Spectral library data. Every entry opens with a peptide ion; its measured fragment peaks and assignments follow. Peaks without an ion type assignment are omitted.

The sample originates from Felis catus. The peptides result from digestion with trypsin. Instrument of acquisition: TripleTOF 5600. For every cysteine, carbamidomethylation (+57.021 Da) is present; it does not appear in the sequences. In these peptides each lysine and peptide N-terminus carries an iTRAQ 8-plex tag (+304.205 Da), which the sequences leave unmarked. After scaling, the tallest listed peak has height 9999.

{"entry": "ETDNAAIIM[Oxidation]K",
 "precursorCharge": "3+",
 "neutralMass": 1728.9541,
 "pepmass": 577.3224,
 "peak_list": [[305.212, 2712, "cleaved tag"], [434.247, 5131, "b1"], [451.321, 3842, "y1"], [535.299, 1318, "b2"], [598.324, 1276, "y8++"], [598.349, 2551, "y2"], [647.438, 3515, "y3-CH4SO"], [650.323, 5932, "b3"], [711.431, 3191, "y3"], [764.370, 9999, "b4"], [835.408, 5454, "b5"], [906.438, 9682, "b6"]]}
Match confidence: firm, 99%

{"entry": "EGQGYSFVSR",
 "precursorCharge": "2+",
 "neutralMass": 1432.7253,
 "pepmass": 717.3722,
 "peak_list": [[175.118, 4614, "y1"], [245.126, 1884, "y2-NH3"], [434.252, 7114, "b1"], [491.280, 2047, "b2"], [595.327, 1784, "y5"], [619.339, 2343, "b3"], [815.396, 2069, "y7"], [839.429, 1804, "b5"], [926.450, 2925, "b6"], [1000.482, 9999, "y9"], [1073.526, 2415, "b7"]]}
Match confidence: firm, 99%